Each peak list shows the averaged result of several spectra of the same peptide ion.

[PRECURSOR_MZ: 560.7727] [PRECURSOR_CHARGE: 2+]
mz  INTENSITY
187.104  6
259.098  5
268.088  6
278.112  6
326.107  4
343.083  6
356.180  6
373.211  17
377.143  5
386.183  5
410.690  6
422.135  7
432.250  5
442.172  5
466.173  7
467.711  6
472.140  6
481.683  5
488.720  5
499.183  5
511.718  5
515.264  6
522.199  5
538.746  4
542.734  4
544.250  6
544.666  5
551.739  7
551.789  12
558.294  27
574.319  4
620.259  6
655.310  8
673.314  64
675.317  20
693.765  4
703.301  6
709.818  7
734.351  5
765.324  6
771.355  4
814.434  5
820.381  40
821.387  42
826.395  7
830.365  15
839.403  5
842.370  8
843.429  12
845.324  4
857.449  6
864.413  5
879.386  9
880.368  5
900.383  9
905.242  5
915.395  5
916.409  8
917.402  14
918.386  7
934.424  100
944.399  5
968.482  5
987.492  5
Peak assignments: {"187.104": "b2", "356.180": "y3-17", "373.211": "y3", "377.143": "int. NFD", "410.690": "y7^2", "467.711": "y8^2", "558.294": "y5", "620.259": "b6", "655.310": "y6-18", "673.314": "y6", "820.381": "y7", "821.387": "y7+i", "916.409": "y8-18", "917.402": "y8-17", "934.424": "y8"}
ID: SVNFDGQPTR
Estimated confidence: 0.99
Alternative assignments: none
Mods: none | Intensity explained: 53%

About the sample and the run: The sample derives from Zea mays. The technique used to fragment the peptides was CID.